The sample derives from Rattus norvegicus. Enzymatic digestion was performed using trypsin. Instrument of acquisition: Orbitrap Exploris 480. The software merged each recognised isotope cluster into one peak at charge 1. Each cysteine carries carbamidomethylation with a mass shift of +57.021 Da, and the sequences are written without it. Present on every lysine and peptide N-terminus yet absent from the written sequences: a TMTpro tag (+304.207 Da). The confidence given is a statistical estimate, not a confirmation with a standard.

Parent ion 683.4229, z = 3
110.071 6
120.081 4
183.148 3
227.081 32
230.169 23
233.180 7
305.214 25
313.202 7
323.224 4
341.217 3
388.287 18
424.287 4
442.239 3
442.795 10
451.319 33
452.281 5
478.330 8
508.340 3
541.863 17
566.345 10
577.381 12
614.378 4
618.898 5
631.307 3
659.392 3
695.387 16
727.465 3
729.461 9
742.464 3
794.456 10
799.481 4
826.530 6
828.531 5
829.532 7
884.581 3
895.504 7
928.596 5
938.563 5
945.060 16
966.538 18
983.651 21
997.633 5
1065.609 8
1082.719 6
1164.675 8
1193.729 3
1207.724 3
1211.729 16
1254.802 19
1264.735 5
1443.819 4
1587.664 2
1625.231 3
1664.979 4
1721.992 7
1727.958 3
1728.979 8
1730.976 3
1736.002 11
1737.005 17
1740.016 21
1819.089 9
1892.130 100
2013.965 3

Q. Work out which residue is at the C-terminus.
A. Lysine, symbol K.

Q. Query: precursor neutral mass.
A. The neutral mass is 2047.247 Da, from (m/z − 1.00728) × 3.

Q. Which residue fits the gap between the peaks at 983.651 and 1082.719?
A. Peak-to-peak difference 99.068; matches valine (V), residue mass 99.068.

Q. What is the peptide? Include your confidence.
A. FKVVERETK, probability 90%

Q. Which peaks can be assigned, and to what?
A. 451.32 -> y1; 1065.61 -> y6; 452.28 -> b1; 884.58 -> b2; 442.80 -> b2(2+); 983.65 -> b3; 1082.72 -> b4; 541.86 -> b4(2+); 799.48 -> b8(2+); 424.29 -> a1; 120.08 -> immonium F; 305.21 -> tag ion